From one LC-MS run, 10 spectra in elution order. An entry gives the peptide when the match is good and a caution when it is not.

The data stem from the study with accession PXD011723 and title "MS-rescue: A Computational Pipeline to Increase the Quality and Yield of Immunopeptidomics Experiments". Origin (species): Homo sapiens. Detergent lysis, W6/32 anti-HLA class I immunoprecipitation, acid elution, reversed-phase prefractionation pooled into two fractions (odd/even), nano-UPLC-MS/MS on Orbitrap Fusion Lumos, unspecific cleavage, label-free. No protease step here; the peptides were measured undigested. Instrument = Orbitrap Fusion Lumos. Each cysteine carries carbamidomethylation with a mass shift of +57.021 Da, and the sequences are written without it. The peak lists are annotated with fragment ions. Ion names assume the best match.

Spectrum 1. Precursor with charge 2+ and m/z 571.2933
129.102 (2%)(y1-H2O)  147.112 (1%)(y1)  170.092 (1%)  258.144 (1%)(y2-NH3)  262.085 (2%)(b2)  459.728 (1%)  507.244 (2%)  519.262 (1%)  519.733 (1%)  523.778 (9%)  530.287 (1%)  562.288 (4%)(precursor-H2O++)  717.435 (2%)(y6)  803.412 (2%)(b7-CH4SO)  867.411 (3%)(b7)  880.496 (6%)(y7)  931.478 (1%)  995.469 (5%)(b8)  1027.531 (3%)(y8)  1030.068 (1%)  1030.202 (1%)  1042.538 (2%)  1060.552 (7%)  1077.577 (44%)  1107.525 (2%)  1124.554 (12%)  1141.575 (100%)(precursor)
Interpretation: NM[+15.9949]YTRGKQK
Probability correct: 90%
Modifications: oxidation on M2; Mass error: +0.9 ppm; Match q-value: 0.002; Measured neutral mass: 1140.572 Da; Order not shown by the fragments: T4-K7

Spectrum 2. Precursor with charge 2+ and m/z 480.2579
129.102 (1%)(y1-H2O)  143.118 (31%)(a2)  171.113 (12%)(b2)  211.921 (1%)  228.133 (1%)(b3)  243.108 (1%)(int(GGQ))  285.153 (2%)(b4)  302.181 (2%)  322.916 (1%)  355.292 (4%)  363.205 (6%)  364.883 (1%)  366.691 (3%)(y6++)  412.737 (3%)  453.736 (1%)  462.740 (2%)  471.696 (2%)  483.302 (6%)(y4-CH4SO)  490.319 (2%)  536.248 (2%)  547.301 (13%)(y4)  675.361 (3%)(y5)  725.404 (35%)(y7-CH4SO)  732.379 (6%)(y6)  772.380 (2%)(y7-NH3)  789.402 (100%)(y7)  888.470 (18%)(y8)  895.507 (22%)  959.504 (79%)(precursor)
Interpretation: AVGGQPRM[+15.9949]K
Probability correct: 80%
Other contenders: GLGGQLMRQ, 15%
Different peptides fit this precursor.
Measured neutral mass: 958.501 Da

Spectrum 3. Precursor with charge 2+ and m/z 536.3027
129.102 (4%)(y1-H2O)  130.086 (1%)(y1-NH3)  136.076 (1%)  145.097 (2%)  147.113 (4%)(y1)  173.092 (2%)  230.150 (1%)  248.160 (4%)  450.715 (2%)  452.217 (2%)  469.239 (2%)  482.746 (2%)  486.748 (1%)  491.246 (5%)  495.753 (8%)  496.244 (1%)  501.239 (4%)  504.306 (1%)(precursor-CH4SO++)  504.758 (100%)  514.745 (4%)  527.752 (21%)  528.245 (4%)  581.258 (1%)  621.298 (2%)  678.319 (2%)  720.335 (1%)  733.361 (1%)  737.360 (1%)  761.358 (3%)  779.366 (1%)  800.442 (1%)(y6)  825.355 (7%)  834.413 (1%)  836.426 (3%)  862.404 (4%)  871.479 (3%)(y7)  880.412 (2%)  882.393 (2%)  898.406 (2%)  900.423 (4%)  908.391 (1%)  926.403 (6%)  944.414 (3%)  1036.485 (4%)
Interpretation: TVAHKIM[+15.9949]QK
Probability correct: 90%
Modifications: oxidation on M7; Mass error: +0.2 ppm; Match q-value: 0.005; Measured neutral mass: 1070.591 Da; Order not shown by the fragments: T1-V2, H4-Q8
Probable co-eluting peptide: ATYREGM[+15.9949]TK (2+, m/z 536.76): b2 173.092, y2 248.160, y4 452.217, y5 581.258, b5 621.298, b6 678.319, y6 737.360, b7 825.355, y7 900.423, b8 926.403

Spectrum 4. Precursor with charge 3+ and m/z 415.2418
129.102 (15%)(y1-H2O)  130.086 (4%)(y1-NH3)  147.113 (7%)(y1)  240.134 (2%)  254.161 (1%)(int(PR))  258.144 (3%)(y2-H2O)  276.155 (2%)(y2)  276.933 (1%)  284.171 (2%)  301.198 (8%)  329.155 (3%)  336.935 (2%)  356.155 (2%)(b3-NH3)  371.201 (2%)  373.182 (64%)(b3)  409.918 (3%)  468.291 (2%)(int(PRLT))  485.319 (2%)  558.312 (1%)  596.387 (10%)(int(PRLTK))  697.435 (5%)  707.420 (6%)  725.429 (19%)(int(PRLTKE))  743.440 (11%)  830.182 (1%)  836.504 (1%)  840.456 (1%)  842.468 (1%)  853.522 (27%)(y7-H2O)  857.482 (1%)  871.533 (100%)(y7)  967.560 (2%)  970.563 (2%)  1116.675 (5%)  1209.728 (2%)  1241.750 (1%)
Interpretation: RTDPRLTKEK
Probability correct: 90%
Modifications: none; Mass error: -0.7 ppm; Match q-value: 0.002; Measured neutral mass: 1242.704 Da; Order not shown by the fragments: R1-D3, P4-K8

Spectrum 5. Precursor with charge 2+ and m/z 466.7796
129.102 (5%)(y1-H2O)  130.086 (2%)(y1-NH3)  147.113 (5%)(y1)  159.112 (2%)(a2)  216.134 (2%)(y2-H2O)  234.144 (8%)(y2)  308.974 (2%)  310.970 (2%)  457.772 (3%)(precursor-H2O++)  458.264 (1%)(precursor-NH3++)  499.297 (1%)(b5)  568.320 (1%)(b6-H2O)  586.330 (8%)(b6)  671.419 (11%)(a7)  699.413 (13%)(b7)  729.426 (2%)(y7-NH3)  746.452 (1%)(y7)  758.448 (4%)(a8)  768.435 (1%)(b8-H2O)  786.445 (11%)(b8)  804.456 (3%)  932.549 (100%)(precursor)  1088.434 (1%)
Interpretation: SVRGVSISK
Probability correct: 70%
Other contenders: KDRVSLSK, 25%
Different peptides fit this precursor.
Measured neutral mass: 931.545 Da

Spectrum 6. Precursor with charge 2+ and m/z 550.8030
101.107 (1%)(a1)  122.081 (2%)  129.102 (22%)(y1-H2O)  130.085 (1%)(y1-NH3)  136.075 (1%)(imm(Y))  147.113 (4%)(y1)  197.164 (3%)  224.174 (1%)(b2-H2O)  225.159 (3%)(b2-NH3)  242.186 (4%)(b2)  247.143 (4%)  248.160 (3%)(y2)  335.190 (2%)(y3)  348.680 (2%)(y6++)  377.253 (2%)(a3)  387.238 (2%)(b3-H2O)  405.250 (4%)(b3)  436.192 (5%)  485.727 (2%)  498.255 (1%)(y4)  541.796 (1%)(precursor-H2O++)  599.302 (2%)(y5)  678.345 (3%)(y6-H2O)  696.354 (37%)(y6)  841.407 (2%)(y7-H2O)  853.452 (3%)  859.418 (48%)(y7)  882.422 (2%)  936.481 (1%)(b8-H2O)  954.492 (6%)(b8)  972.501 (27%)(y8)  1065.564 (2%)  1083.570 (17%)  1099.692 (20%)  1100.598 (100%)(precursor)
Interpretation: KLYPTYSTK
Probability correct: 99%
Modifications: none; Mass error: +0.1 ppm; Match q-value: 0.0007; Measured neutral mass: 1099.591 Da; Order not shown by the fragments: none

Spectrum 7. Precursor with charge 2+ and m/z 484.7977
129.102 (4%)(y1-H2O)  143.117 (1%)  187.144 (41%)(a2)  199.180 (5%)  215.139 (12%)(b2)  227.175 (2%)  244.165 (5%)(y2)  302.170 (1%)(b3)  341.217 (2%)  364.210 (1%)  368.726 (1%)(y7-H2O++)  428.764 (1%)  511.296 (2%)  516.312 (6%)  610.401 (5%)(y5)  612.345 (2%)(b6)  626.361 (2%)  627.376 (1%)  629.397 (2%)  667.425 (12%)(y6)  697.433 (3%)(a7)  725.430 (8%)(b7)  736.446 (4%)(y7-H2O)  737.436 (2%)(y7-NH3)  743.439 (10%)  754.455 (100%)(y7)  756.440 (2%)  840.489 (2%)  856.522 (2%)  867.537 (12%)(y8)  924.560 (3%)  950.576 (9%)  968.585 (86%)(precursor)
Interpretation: TLSGPRLPK
Probability correct: 99%
Modifications: none; Mass error: -0.6 ppm; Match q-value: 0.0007; Measured neutral mass: 967.581 Da; Order not shown by the fragments: P5-R6, P8-K9

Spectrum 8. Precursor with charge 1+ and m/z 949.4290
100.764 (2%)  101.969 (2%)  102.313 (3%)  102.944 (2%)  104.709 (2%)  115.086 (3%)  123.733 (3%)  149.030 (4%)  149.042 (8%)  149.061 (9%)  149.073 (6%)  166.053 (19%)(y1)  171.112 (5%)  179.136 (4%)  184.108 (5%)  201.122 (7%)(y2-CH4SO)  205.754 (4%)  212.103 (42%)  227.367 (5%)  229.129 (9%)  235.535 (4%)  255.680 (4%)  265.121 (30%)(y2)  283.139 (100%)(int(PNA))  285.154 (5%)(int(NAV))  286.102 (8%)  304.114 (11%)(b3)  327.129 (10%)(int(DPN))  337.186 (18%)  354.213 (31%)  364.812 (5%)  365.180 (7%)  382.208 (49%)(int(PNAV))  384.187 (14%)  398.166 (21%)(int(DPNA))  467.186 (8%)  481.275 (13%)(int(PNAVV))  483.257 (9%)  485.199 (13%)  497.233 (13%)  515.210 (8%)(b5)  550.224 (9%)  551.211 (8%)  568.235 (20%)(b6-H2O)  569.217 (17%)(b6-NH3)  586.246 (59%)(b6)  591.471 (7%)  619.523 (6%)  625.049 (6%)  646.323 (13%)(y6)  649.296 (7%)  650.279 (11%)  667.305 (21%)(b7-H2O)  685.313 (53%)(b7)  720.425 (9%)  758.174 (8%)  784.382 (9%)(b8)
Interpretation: TSDPNAVVM[+15.9949]
Probability correct: 99%
Modifications: oxidation on M9; Mass error: -0.6 ppm; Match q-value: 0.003; Measured neutral mass: 948.422 Da; Order not shown by the fragments: T1-D3, P4-N5

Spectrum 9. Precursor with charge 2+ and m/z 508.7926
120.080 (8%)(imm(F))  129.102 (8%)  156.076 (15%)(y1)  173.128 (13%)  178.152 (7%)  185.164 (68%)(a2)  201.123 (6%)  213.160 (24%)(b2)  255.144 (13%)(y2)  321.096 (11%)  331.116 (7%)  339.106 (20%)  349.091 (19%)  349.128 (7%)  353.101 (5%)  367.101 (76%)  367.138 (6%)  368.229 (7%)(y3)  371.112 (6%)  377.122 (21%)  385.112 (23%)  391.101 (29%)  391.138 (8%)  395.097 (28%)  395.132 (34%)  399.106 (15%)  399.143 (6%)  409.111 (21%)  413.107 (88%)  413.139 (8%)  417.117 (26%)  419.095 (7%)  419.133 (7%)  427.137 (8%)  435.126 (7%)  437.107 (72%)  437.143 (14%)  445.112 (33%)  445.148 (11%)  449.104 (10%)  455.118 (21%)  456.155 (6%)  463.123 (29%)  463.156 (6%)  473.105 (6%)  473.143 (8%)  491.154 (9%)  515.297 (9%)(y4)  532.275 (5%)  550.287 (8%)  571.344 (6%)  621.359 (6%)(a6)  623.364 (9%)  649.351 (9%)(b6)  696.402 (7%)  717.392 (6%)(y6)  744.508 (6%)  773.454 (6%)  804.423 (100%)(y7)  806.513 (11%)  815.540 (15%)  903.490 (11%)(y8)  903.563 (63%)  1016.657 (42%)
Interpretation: IVSTTFLVH
Probability correct: 99%
Modifications: none; Mass error: +0.4 ppm; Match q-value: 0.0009; Measured neutral mass: 1015.571 Da; Order not shown by the fragments: none

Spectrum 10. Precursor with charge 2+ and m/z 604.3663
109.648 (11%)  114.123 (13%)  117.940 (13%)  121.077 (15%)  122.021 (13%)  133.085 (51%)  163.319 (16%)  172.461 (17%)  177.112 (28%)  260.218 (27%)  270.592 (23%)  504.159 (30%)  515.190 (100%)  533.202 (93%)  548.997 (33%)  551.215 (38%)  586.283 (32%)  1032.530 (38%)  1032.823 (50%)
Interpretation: no reliable match
Measured neutral mass: 1206.718 Da